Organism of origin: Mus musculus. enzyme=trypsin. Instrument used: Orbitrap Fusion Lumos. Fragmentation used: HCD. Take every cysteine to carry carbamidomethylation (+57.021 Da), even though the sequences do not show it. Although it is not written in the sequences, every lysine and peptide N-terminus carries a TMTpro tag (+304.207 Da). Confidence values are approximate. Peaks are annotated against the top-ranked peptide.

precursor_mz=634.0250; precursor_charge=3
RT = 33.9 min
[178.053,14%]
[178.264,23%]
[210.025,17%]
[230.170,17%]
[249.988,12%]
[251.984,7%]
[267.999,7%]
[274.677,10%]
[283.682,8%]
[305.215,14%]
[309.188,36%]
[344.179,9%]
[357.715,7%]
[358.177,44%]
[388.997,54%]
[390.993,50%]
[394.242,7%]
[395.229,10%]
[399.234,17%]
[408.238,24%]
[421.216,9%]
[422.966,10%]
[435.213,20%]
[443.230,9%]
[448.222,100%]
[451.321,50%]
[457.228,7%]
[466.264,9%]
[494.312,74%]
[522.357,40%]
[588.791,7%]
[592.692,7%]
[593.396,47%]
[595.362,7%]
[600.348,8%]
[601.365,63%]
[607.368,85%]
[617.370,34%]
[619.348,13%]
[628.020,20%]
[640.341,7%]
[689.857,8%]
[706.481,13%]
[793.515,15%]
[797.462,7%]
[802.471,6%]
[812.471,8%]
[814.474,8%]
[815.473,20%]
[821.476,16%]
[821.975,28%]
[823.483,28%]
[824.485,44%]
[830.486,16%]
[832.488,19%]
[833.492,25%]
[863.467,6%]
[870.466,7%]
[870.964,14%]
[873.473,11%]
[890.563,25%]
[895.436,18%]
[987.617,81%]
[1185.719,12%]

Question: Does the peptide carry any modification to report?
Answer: Yes - phosphorylation on S3.

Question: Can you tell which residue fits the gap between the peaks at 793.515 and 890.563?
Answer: The residue matching the gap of 97.048 is proline (P), residue mass 97.053.

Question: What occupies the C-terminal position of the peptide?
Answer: K (lysine).

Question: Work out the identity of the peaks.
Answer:
* 274.677 = b2++
* 305.215 = whole tag
* 309.188 = b3-H3PO4++
* 357.715 = b4-H3PO4++
* 358.177 = b3++
* 395.229 = internal PPSI
* 408.238 = b5-H3PO4++
* 448.222 = b5-H2O++
* 451.321 = y1
* 457.228 = b5++
* 466.264 = internal PPSIA
* 494.312 = y7++
* 522.357 = y2
* 588.791 = b8-H2O++
* 593.396 = y3
* 601.365 = prec-H3PO4+++
* 617.370 = b3-H3PO4
* 628.020 = prec-H2O+++
* 689.857 = b10++
* 706.481 = y4
* 793.515 = y5
* 815.473 = b5-H3PO4
* 890.563 = y6
* 895.436 = b5-H2O
* 987.617 = y7
* 1185.719 = y9

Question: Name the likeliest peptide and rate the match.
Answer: SRS[Phospho]PTPPSIAAK - 95%

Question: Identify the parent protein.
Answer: Titin (Ttn, A2ASS6), residues 262 to 273.